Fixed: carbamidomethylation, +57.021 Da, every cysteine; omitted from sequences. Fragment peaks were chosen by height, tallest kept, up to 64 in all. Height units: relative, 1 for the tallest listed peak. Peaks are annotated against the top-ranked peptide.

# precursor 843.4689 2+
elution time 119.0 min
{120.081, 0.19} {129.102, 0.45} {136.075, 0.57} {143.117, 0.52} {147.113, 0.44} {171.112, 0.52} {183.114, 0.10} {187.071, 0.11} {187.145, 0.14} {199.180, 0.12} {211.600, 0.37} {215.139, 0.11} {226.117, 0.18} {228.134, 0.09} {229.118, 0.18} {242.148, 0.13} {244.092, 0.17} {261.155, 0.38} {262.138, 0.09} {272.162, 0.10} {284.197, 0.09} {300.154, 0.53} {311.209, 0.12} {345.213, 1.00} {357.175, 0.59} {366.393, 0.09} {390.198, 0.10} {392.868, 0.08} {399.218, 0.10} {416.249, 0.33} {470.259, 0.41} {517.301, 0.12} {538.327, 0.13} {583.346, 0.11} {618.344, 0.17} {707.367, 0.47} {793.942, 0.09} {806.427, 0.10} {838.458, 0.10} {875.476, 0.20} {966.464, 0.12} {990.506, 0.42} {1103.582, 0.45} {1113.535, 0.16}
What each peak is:
147.113,y1
345.213,y3
416.249,y4
517.301,y5
618.344,y6
875.476,y9
990.506,y10
1103.582,y11
171.112,b2
284.197,b3
399.218,b4
470.259,b5
583.346,b6
129.102,y1-H2O
143.117,a2
187.071,int. DA
229.118,int. ID
300.154,int. IDA
Putative peptide: GIIDAILDGSITTAPTK (99%)
PTMs: none
Formula: C74H128N18O26
Calculated mass: 1684.9247 Da
Share of listed intensity explained: 56%
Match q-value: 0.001
Measured neutral mass: 1684.923 Da
Order not fixed by the main ion series: G1-I2, G9-I11, P15-T16
Likely also present: ITNNMFCVGFLEGGK, 2+, precursor 843.90. Ions: b2 215.139, y3 261.155, y4 390.198, y7 707.367, y9 966.464, y10 1113.535

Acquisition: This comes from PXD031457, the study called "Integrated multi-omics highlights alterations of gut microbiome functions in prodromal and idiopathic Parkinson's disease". The sample: organism: human gut metagenome; material: feces; clinical group: idiopathic REM sleep behaviour disorder. Protein cleavage by trypsin. Acquisition was done on Q Exactive HF.